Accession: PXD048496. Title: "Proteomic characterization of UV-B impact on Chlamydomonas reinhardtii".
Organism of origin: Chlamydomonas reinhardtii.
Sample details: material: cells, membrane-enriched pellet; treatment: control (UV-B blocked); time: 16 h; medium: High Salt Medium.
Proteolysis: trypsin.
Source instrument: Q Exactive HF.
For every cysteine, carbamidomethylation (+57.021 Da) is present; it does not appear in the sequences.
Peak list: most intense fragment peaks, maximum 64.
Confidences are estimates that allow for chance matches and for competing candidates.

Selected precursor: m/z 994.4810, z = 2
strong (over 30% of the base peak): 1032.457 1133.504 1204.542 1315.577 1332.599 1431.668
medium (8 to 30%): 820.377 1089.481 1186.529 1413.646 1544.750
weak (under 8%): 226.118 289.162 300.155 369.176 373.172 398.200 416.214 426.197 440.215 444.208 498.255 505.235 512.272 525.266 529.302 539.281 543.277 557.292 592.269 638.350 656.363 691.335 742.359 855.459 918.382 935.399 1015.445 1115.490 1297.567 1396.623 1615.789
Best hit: GSVEAIVQATPDEVSSENR [99%]
Molecular formula: C81H134N24O34; Monoisotopic mass: 1986.9494 Da; Cleavages seen: 13 of 18; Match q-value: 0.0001; Source protein: Chlorophyll a-b binding protein CP29 (Lhcb4, Q93WD2); Protein positions: 102-120; Organism: Chlamydomonas reinhardtii; Order not shown by the fragments: G1-E4, S16-E17, N18-R19
Peaks accounted for:
289.16 → y2
505.24 → y4
592.27 → y5
691.34 → y6
820.38 → y7
935.40 → y8
1032.46 → y9
1133.50 → y10
1204.54 → y11
1332.60 → y12
1431.67 → y13
1544.75 → y14
1615.79 → y15
373.17 → b4
444.21 → b5
557.29 → b6
656.36 → b7
855.46 → b9
918.38 → y8-NH3
1115.49 → y10-H2O
1186.53 → y11-H2O
1315.58 → y12-NH3
1413.65 → y13-H2O
226.12 → b3-H2O
426.20 → b5-H2O
539.28 → b6-H2O
638.35 → b7-H2O
416.21 → a5
300.16 → int(VEA)
398.20 → int(QATP)